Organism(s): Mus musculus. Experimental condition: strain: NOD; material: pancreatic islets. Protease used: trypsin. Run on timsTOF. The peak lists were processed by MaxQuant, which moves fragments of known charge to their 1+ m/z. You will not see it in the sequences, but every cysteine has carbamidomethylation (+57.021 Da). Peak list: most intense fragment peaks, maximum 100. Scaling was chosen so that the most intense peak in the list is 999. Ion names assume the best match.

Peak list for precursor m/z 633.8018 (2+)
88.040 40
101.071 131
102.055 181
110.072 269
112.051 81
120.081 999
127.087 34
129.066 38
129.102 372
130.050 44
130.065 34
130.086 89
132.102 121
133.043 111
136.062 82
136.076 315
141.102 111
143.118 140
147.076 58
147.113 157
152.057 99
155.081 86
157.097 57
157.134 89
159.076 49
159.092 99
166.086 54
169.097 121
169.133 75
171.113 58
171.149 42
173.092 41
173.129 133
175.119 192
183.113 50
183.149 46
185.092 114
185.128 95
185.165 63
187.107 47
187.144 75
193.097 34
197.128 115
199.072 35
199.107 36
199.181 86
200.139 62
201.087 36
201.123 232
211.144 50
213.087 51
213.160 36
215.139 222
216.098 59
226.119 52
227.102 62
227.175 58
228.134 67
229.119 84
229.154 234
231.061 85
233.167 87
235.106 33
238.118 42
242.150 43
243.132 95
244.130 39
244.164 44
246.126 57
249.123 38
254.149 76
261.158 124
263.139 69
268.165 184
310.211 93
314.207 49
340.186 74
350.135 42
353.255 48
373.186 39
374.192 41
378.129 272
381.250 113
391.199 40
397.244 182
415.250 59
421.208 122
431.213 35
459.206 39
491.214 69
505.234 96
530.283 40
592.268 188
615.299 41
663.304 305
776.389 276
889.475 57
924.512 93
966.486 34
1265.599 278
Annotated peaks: 88.04: a1; 120.08: imm. F; 175.12: y1; 216.10: internal-ASG; 231.06: b2; 350.14: a3; 378.13: b3; 491.21: b4; 505.23: y5; 592.27: y6; 663.30: y7; 776.39: y8; 889.48: y9
Proposed sequence: DDFLLASGSADR
P(correct): 0.99
Mods: none | Molecular formula: C53H83N15O21 | Monoisotopic mass: 1265.5888 Da | Bonds covered: 7 of 11 | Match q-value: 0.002 | Neutral mass: 1265.589 Da | Cleavage: one end was not made by the enzyme | Stretches of unproven order: G8-D11